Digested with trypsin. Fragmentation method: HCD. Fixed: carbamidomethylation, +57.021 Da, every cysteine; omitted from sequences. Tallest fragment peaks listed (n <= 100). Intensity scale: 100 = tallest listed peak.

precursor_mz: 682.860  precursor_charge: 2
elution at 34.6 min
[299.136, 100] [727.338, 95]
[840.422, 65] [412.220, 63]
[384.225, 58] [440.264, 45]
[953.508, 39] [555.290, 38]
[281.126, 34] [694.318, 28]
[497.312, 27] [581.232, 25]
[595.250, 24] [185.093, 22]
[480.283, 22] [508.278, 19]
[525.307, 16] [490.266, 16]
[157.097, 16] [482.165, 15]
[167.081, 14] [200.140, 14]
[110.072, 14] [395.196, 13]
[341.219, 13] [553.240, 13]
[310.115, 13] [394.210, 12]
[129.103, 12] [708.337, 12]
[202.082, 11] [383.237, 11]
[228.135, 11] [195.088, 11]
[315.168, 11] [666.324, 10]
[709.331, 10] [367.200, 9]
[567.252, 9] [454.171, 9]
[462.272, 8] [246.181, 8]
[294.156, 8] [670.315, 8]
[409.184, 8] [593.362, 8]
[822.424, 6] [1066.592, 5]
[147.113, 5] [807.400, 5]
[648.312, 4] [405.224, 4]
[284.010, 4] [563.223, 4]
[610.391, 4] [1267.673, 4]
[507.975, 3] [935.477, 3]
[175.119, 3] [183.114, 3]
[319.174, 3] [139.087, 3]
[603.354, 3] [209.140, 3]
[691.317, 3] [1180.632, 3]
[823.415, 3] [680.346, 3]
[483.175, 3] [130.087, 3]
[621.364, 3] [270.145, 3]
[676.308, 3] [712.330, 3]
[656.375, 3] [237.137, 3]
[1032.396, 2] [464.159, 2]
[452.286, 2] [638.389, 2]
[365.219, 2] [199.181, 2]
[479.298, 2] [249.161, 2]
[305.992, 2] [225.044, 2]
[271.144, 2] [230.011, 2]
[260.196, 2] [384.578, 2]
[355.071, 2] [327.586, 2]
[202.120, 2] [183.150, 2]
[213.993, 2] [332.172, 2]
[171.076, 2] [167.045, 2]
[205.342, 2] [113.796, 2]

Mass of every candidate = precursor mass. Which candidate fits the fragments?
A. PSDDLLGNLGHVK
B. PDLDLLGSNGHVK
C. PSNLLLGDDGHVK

Select C (PSNLLLGDDGHVK).

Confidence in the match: 99%
Annotated peaks: b3+ (299.136); y7+ (727.338); y8+ (840.422); b4+ (412.220); a4+ (384.225); y4+ (440.264); y9+ (953.508); y5+ (555.290); b3-H2O+ (281.126); a5+ (497.312); b2+ (185.093); b5-NH3+ (508.278); b5+ (525.307); a2+ (157.097); b2-H2O+ (167.081); int NL-CO (200.140); immonium H (110.072); b4-NH3+ (395.196); int NLL (341.219); int DGH (310.115); b4-H2O+ (394.210); y1-H2O+ (129.103); int SN (202.082); y3+ (383.237); int NL (228.135); int GH (195.088); int SNL (315.168); y7-H2O+ (709.331); y2+ (246.181); int GHV (294.156); y6+ (670.315); int DGHV (409.184); y10+ (1066.592); y1+ (147.113); a6+ (610.391); y12+ (1267.673); int HV-CO (209.140); y11+ (1180.632); y1-NH3+ (130.087); b6-NH3+ (621.364); int HV (237.137); b6+ (638.389); a3+ (271.144)